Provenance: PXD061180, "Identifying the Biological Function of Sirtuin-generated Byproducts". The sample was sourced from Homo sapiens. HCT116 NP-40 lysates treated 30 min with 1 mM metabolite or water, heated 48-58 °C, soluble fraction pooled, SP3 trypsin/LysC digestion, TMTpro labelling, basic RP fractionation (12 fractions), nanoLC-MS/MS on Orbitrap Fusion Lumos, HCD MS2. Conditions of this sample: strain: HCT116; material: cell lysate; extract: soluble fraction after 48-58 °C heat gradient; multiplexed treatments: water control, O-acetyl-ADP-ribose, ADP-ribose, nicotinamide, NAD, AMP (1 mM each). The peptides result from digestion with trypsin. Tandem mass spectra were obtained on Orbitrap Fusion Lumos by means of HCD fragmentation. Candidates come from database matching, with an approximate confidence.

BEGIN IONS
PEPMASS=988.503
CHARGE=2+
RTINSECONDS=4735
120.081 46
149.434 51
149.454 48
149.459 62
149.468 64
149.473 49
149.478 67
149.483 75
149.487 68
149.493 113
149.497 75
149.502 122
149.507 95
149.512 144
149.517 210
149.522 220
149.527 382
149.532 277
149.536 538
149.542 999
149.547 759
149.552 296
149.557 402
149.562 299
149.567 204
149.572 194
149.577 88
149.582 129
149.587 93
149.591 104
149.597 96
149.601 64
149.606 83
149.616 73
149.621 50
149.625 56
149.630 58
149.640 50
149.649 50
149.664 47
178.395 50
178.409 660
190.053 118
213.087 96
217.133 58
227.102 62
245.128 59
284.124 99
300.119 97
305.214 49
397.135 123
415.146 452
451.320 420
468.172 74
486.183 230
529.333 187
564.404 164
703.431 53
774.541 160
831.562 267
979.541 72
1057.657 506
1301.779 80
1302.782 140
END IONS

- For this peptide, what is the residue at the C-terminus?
  The residue is lysine (K).

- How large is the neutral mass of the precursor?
  A neutral mass of 1974.991 Da follows from (m/z − 1.00728) × 2.

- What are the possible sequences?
  1. (ac)-M(ox)APDSDPFPEGPLLK(tmtpro) (confidence 0.99)

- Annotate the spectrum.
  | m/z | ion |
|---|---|
| 451.320 | y1 |
| 564.404 | y2 |
| 774.541 | y4 |
| 831.562 | y5 |
| 1057.657 | y7 |
| 529.333 | y7++ |
| 1301.779 | y9 |
| 190.053 | b1 |
| 120.081 | imm. F |
| 305.214 | tag ion |

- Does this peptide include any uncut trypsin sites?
  Count: 0.

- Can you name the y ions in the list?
  y1, y2, y4, y5, y7 and y9.

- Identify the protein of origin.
  ATPase family gene 2 protein homolog B (AFG2B, Q9BVQ7), residues 1 to 15.